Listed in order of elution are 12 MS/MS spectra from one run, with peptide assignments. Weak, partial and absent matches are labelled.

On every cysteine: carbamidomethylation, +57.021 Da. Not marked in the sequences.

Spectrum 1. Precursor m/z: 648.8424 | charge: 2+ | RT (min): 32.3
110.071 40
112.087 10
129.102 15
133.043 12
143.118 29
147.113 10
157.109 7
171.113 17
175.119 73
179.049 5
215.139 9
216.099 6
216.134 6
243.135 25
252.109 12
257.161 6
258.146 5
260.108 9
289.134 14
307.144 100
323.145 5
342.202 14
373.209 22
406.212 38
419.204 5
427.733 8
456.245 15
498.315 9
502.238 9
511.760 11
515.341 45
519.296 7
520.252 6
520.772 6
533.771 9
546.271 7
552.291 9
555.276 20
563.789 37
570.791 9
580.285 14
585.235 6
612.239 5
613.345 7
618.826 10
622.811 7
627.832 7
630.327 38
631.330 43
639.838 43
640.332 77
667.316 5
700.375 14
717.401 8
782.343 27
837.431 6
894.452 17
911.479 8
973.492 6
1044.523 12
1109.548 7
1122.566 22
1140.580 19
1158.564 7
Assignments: 640.332 [precursor-NH3 2+], 175.119 [y1], 515.341 [y4], 639.838 [precursor-H2O 2+], 110.071 [imm. H], 563.789 [y10 2+], 143.118 [a2], 782.343 [b8], 1122.566 [b11], 555.276 [y10-NH3 2+], 171.113 [b2], 894.452 [y8-NH3], 456.245 [y8 2+], 580.285 [b6], 700.375 [y6-NH3], 511.760 [y9-NH3 2+], 112.087 [imm. R-NH3], 552.291 [a6], 498.315 [y4-NH3], 717.401 [y6], 427.733 [y7 2+], 911.479 [y8], 157.109 [y1-H2O], 1109.548 [y10-NH3], 613.345 [y5-NH3], 216.099 [int(SQ)], 837.431 [y7-NH3], 667.316 [b7], 258.146 [b3]
Candidate peptides:
1. GISQGHSDALRR, 0.99
Modified residues: none
Share of listed intensity explained: 53%
Measured neutral mass: 1295.670 Da
Probable co-eluting peptide: HNATVTICHSR/2 at m/z 648.32, with 252.109 [b2], 323.145 [b3], 973.492 [y8], 1044.523 [y9], 1158.564 [y10]

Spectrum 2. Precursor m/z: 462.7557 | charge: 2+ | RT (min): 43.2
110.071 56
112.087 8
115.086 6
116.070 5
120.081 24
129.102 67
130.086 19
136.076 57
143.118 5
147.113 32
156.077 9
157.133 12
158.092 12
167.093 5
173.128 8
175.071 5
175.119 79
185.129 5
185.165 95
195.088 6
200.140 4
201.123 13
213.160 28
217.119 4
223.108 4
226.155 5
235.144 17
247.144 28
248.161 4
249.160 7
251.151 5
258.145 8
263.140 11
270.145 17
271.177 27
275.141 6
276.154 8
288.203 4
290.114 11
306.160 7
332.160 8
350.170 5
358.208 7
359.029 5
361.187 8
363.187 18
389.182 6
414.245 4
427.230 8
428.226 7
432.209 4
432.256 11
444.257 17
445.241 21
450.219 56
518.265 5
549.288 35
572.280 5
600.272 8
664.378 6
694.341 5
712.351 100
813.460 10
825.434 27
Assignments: 712.351 [y6], 185.165 [a2], 129.102 [y1-H2O], 136.076 [imm. Y], 450.219 [y4], 549.288 [y5], 147.113 [y1], 213.160 [b2], 825.434 [y7], 130.086 [y1-NH3], 363.187 [y3], 235.144 [int(YV-CO)], 263.140 [int(YV)], 258.145 [y2-H2O], 276.154 [y2], 332.160 [int(YVS-H2O)], 358.208 [b3-H2O], 694.341 [y6-H2O], 175.071 [int(SS)], 350.170 [int(YVS)], 432.209 [y4-H2O]
Candidate peptides:
1. VLYVSSEK, 0.99
Modified residues: none
Share of listed intensity explained: 55%
Measured neutral mass: 923.497 Da

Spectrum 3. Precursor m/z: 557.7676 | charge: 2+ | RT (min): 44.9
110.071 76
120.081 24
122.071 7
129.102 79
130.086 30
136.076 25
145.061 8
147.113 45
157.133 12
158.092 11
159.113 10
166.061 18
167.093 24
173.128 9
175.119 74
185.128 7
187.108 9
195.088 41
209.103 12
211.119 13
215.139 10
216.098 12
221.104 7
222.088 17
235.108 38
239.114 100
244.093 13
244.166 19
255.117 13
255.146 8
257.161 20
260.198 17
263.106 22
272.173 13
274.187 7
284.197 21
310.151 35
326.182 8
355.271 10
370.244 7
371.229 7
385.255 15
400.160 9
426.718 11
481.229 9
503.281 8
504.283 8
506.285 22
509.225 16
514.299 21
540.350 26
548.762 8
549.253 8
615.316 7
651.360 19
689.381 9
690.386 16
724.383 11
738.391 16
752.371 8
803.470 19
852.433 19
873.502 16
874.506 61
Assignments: 110.071 [imm. H], 175.119 [y1], 235.108 [a2], 120.081 [imm. F], 263.106 [b2], 514.299 [y4], 852.433 [y7], 651.360 [y5], 738.391 [y6], 385.255 [y3], 272.173 [y2], 426.718 [y7 2+], 158.092 [y1-NH3], 255.146 [y2-NH3], 549.253 [precursor-NH3 2+], 326.182 [y5 2+], 548.762 [precursor-H2O 2+]
Candidate peptides:
1. DFNSHELPR, 0.99
Modified residues: none
Share of listed intensity explained: 30%
Measured neutral mass: 1113.521 Da
Probable co-eluting peptide: THALSVNELK/2 at m/z 556.31, with 147.113 [y1], 239.114 [b2], 260.198 [y2], 310.151 [b3], 503.281 [y4], 689.381 [y6], 873.502 [y8]

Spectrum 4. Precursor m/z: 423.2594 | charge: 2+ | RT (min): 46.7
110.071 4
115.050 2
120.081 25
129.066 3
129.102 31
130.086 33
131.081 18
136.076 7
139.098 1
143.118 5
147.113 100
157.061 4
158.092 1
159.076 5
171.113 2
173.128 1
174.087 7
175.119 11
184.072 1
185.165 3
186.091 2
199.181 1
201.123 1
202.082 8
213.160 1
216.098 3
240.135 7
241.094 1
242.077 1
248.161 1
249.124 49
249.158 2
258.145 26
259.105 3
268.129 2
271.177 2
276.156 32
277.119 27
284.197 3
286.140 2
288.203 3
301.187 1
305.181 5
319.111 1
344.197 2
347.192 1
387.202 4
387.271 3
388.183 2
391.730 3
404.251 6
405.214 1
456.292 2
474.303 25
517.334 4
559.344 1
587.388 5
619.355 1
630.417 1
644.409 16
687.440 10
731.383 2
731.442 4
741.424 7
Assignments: 147.113 [y1], 130.086 [y1-NH3], 129.102 [y1-H2O], 258.145 [int(VGT)], 131.081 [a2], 687.440 [y7], 240.135 [int(VGT-H2O)], 404.251 [y4], 159.076 [b2], 305.181 [y3], 517.334 [y5], 216.098 [b3], 284.197 [int(GLI)], 630.417 [y6], 248.161 [y2]
Candidate peptides:
1. SAGLIVGTK, 0.99
Modified residues: none
Share of listed intensity explained: 46%
Measured neutral mass: 844.504 Da

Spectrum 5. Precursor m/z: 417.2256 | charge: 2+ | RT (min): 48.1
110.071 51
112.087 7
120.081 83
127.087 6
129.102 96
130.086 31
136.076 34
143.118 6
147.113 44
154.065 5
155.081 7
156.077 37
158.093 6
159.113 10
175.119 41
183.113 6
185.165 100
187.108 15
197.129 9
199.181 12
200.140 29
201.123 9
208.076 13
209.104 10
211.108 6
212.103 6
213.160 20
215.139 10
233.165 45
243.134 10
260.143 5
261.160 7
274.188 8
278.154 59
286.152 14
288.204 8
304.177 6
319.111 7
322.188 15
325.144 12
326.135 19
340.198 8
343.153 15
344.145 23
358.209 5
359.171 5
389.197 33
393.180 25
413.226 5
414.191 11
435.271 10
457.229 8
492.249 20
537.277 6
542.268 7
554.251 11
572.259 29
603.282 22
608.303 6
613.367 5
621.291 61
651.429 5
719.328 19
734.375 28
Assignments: 185.165 [a2], 129.102 [y1-H2O], 621.291 [y5], 278.154 [y2], 147.113 [y1], 130.086 [y1-NH3], 734.375 [y6], 393.180 [y3], 344.145 [int(EVD)], 603.282 [y5-H2O], 492.249 [y4], 213.160 [b2], 326.135 [int(EVD-H2O)], 457.229 [int(IEVD)], 260.143 [y2-H2O]
Candidate peptides:
1. VIEVDMK, 0.99
Modified residues: none
Share of listed intensity explained: 43%
Measured neutral mass: 832.437 Da

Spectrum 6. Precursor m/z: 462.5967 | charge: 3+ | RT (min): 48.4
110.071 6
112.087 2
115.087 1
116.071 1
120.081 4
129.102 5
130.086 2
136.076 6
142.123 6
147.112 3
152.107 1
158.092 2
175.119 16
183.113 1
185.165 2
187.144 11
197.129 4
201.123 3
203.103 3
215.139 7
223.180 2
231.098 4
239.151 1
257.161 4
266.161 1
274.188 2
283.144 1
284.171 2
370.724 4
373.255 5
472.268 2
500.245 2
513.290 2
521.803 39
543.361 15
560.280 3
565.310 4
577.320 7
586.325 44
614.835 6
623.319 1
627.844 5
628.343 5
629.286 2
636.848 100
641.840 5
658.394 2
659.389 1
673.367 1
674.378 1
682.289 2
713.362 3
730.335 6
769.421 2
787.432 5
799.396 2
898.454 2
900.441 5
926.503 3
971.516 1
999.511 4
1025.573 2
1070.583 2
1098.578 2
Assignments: 636.848 [y11 2+], 586.325 [y10 2+], 521.803 [y9 2+], 175.119 [y1], 543.361 [y5], 187.144 [a2], 215.139 [b2], 577.320 [y10-H2O 2+], 373.255 [y3], 628.343 [y11-H2O 2+ iso1], 900.441 [b8], 787.432 [y7], 627.844 [y11-H2O 2+], 231.098 [int(TE)], 257.161 [y2-NH3], 197.129 [b2-H2O], 926.503 [y8-NH3], 203.103 [int(TE-CO)], 500.245 [int(VRED)], 658.394 [y6], 769.421 [y7-H2O], 472.268 [y8 2+], 274.188 [y2], 513.290 [y9-NH3 2+], 158.092 [y1-NH3], 112.087 [imm. R-NH3], 1025.573 [y9-NH3]
Candidate peptides:
1. ITEVREDGIVVR, 0.99
Modified residues: none
Share of listed intensity explained: 74%
Measured neutral mass: 1384.768 Da

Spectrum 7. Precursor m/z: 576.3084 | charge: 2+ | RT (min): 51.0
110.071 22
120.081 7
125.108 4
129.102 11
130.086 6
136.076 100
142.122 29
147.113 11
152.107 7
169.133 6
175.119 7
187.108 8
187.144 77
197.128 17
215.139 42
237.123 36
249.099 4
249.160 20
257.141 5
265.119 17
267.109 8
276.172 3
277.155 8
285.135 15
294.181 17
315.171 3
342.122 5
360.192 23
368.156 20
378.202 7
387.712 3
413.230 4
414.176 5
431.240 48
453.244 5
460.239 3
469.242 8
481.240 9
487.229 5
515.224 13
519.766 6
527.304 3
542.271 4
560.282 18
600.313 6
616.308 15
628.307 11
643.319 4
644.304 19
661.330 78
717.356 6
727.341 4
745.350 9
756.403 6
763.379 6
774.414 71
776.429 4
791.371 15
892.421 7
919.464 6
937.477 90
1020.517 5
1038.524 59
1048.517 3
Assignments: 136.076 [imm. Y], 937.477 [y7], 661.330 [y5], 187.144 [a2], 774.414 [y6], 1038.524 [y8], 431.240 [y3], 215.139 [b2], 237.123 [int(TY-CO)], 360.192 [b3-H2O], 110.071 [imm. H], 368.156 [int(TEH)], 644.304 [y5-NH3], 560.282 [y4], 197.128 [b2-H2O], 294.181 [y2], 265.119 [int(TY)], 285.135 [int(HF)], 515.224 [int(TEHF)], 129.102 [y1-H2O], 147.113 [y1], 481.240 [int(LTEH)], 277.155 [y2-NH3], 469.242 [y7 2+], 267.109 [int(EH)], 120.081 [imm. F], 378.202 [b3], 519.766 [y8 2+], 756.403 [y6-H2O], 919.464 [y7-H2O], 130.086 [y1-NH3], 1020.517 [y8-H2O], 257.141 [int(HF-CO)], 414.176 [int(EHF)], 413.230 [y3-H2O], 643.319 [y5-H2O], 542.271 [y4-H2O], 249.099 [int(EH-H2O)], 276.172 [y2-H2O], 387.712 [y6 2+], 460.239 [y7-H2O 2+]
Candidate peptides:
1. ITYLTEHFK, 0.99
Modified residues: none
Share of listed intensity explained: 83%
Measured neutral mass: 1150.602 Da

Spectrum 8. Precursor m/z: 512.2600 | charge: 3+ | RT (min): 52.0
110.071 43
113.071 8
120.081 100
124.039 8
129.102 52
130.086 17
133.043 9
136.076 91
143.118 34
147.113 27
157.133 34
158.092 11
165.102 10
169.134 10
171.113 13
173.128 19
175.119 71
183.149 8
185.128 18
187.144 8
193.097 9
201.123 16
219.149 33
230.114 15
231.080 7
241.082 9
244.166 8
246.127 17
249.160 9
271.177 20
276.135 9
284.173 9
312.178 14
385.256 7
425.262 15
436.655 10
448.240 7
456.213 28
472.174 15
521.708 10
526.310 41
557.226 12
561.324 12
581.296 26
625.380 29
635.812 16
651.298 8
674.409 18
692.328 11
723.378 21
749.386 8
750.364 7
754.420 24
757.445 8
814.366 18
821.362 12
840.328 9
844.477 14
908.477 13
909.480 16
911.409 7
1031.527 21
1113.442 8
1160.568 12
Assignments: 120.081 [imm. F], 136.076 [imm. Y], 175.119 [y1], 110.071 [imm. H], 526.310 [y4], 219.149 [a2], 625.380 [y5], 754.420 [y6], 1031.527 [y9], 173.128 [int(VT-CO)], 635.812 [y11-H2O 2+], 201.123 [int(VT)], 425.262 [y3], 312.178 [y2], 1160.568 [y10], 158.092 [y1-NH3], 276.135 [int(FQ)]
Candidate peptides:
1. VFQEGGYEVTLHR, 0.99
Modified residues: none
Share of listed intensity explained: 46%
Measured neutral mass: 1533.758 Da

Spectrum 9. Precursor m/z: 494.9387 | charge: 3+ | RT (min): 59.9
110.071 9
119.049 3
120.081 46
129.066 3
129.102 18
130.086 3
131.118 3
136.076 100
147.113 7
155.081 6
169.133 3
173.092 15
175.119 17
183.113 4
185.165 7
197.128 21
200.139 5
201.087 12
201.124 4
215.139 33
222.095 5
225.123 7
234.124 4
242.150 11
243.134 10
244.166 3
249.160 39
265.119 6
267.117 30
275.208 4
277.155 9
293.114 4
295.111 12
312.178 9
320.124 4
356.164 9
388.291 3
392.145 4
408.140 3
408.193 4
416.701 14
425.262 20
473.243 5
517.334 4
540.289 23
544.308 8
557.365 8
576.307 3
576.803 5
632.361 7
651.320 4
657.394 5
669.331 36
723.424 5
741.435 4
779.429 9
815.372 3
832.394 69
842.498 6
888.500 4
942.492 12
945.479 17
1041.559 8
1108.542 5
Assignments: 129.102 [y1-H2O], 544.308 [y5], 147.113 [y1], 657.394 [y6], 244.166 [y2], 130.086 [y1-NH3]
Candidate peptides:
1. NPLLQEMLGDKPK, 0.70
Measured neutral mass: 1481.794 Da
Probable co-eluting peptide: ELMYIYEDLHR/3 at m/z 494.58, with 175.119 [y1], 243.134 [b2], 312.178 [y2], 425.262 [y3], 540.289 [y4], 669.331 [y5], 832.394 [y6], 945.479 [y7], 1108.542 [y8]

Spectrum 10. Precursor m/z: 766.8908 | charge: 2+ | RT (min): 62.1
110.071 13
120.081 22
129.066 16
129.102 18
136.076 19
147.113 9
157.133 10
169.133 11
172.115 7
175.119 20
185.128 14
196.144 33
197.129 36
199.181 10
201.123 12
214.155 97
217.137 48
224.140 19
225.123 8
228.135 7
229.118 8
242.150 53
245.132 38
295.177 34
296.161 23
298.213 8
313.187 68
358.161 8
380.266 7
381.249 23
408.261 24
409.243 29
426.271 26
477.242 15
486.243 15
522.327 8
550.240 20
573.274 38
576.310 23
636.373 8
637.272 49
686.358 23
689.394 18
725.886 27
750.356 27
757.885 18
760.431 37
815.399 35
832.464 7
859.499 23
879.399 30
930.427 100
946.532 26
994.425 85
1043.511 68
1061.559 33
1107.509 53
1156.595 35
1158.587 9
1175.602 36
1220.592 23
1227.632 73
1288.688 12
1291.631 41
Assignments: 930.427 [y9-CH4SO], 214.155 [a2], 994.425 [y9], 1227.632 [y12-CH4SO], 313.187 [b3], 1043.511 [y10-CH4SO], 1107.509 [y10], 242.150 [b2], 637.272 [y6], 1291.631 [y12], 573.274 [y6-CH4SO], 1156.595 [y11-CH4SO], 815.399 [y8-CH4SO], 295.177 [b3-H2O], 879.399 [y8], 409.243 [b4-NH3], 750.356 [y7], 426.271 [b4], 408.261 [b4-H2O], 296.161 [b3-NH3], 1220.592 [y11], 686.358 [y7-CH4SO], 550.240 [y5], 175.119 [y1], 224.140 [b2-H2O], 757.885 [precursor-H2O 2+], 486.243 [y5-CH4SO], 185.128 [int(IA)], 201.123 [int(IS)], 157.133 [int(IA-CO)], 225.123 [b2-NH3], 298.213 [int(IAL)], 358.161 [int(IDE)], 636.373 [b6-H2O], 522.327 [b5-NH3], 229.118 [int(ID)]
Candidate peptides:
1. QIALIDEISGGNM[Oxidation]R, 0.99
Modified residues: oxidation on M13
Share of listed intensity explained: 67%
Measured neutral mass: 1531.767 Da

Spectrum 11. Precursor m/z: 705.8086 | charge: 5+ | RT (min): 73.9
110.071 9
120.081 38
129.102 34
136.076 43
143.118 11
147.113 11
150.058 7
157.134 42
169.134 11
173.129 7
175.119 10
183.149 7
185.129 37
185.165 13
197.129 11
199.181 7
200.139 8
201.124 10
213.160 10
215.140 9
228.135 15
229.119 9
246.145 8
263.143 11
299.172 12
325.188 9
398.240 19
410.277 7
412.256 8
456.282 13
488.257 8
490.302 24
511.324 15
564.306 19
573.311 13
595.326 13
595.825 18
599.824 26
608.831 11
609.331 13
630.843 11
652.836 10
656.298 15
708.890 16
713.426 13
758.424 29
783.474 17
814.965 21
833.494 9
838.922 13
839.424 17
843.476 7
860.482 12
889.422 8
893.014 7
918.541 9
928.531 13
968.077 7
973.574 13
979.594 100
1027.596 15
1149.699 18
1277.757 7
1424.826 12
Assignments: 758.424 [b13 2+], 599.824 [b10-H2O 2+], 814.965 [b14 2+], 708.890 [b12 2+], 713.426 [y12 2+], 973.574 [y8], 609.331 [b10 2+ iso1], 928.531 [b16 2+], 860.482 [y7], 608.831 [b10 2+], 175.119 [y1], 110.071 [imm. H]
Candidate peptides:
1. RAEHQDIRPLSIVILNLMPNKIITETQILR, 0.90
Modified residues: none
Share of listed intensity explained: 19%
Measured neutral mass: 3524.007 Da

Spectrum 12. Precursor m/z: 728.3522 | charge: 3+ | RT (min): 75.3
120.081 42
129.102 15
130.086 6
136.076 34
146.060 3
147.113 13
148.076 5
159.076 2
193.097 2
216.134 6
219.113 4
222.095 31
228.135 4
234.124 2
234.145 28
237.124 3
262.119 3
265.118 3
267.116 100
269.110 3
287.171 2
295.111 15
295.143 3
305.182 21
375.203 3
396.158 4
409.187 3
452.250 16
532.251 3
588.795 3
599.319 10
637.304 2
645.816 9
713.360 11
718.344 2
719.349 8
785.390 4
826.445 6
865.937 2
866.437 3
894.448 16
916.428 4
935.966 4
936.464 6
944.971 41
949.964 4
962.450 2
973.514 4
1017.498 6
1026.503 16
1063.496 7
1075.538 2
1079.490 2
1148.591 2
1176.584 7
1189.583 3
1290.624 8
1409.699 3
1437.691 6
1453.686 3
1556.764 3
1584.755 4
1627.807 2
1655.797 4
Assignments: 267.116 [a2], 120.081 [imm. F], 944.971 [y16 2+], 136.076 [imm. Y], 234.145 [y2], 305.182 [y3], 1026.503 [y17 2+], 894.448 [y15 2+], 452.250 [y4], 129.102 [y1-H2O], 295.111 [b2], 147.113 [y1], 713.360 [y6], 599.319 [y5], 216.134 [y2-H2O], 130.086 [y1-NH3], 936.464 [y16-NH3 2+], 826.445 [y7], 1017.498 [y17-H2O 2+], 973.514 [y8], 935.966 [y16-H2O 2+], 396.158 [b3], 219.113 [int(FA)], 228.135 [int(LN)], 237.124 [int(YT-CO)], 375.203 [int(FLN)], 409.187 [int(NFF)], 866.437 [y14 2+ iso1], 265.118 [int(YT)], 262.119 [int(NF)], 295.143 [int(FF)], 1079.490 [b9], 865.937 [y14 2+], 159.076 [int(TG)], 234.124 [int(NF-CO)], 287.171 [y3-H2O]
Candidate peptides:
1. MYTGNQLRDMFLNFFASK, 0.99
Modified residues: none
Share of listed intensity explained: 76%
Measured neutral mass: 2182.035 Da

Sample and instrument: Proteins were proteolysed with trypsin. Peptides were fragmented with HCD and the spectra were recorded on Orbitrap Exploris 480.